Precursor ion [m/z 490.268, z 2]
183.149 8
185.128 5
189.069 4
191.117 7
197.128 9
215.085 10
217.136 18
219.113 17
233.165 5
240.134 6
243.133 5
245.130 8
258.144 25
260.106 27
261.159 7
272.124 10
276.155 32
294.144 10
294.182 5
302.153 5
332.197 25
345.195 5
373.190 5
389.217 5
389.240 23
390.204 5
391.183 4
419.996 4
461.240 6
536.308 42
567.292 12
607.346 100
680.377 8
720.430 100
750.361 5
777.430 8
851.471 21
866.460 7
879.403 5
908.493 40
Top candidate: AGMLAFLEK
Probability: 99%
Monoisotopic mass: 978.5208 Da
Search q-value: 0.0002
Organism: Saccharomyces cerevisiae
Observed mass: 978.521 Da
Explained peaks:
607.346 y5
720.430 y6
536.308 y4
908.493 y8
276.155 y2
260.106 b3
332.197 LAF internal
258.144 y2-H2O
389.240 y3
851.471 y7
217.136 ML-CO internal
219.113 AF internal
245.130 ML internal
261.159 FL internal
191.117 AF-CO internal
461.240 AFLE internal
185.128 LA internal
243.133 LE internal
233.165 FL-CO internal
302.153 GML internal
373.190 b4
390.204 FLE internal
345.195 a4
189.069 GM internal

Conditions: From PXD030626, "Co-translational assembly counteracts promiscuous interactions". Organism: Saccharomyces cerevisiae. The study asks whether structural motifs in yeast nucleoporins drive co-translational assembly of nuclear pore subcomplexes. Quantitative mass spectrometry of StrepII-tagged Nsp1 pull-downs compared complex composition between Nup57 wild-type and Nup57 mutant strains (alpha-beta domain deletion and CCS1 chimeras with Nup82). Experimental condition: material: affinity pull-down eluate. Digestion protease: trypsin. MS used: Orbitrap Fusion Lumos. Note that fragments of known charge are reported as if singly charged.